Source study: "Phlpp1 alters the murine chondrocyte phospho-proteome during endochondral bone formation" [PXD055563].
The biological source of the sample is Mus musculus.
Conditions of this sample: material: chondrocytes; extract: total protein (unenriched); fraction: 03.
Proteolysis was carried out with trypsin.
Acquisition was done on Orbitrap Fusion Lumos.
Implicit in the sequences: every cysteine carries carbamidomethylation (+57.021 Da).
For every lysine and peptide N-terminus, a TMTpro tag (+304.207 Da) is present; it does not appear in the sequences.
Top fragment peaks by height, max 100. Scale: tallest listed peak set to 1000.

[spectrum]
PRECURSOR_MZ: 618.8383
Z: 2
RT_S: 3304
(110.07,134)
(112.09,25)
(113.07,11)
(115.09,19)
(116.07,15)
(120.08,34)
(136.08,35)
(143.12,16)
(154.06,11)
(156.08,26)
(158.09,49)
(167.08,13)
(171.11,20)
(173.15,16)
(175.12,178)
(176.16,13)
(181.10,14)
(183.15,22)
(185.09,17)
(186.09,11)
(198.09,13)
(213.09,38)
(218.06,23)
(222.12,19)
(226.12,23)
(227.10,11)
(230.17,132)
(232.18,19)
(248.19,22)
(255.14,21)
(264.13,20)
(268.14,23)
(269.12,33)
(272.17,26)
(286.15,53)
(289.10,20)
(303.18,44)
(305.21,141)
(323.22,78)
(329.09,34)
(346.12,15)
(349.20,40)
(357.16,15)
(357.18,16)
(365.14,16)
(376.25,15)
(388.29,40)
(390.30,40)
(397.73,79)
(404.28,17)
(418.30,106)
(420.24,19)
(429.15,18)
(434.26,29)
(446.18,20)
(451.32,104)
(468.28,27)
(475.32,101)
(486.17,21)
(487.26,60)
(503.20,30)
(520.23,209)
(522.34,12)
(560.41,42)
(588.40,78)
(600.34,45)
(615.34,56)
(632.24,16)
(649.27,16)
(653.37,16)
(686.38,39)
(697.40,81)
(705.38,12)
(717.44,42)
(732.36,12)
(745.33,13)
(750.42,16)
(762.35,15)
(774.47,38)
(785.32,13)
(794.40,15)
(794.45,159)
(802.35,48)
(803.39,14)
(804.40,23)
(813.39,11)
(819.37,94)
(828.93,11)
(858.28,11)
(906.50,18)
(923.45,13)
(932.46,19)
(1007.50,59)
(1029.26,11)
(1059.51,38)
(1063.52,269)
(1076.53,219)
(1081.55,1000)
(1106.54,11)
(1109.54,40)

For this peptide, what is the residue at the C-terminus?
R, that is, arginine.

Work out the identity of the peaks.
112.09 immonium R-17, 158.09 y1-17, 175.12 y1, 286.15 y2-17, 303.18 y2, 305.21 whole tag, 346.12 GCQ internal, 357.18 GLEG internal, 390.30 a1, 418.30 b1, 446.18 y3-17, 475.32 b2, 503.20 y4-17, 520.23 y4, 560.41 a3, 588.40 b3, 632.24 y5-17, 649.27 y5, 717.44 b4, 745.33 y6-17, 762.35 y6, 774.47 b5, 802.35 y7-17, 819.37 y7

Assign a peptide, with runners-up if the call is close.
LGLEGCQR
Est. probability: 99%

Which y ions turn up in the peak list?
y1, y2, y4, y5, y6 and y7.

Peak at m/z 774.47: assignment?
At m/z 774.47 the ion is b5, which denotes the first 5 residues (LGLEG), charge 1+.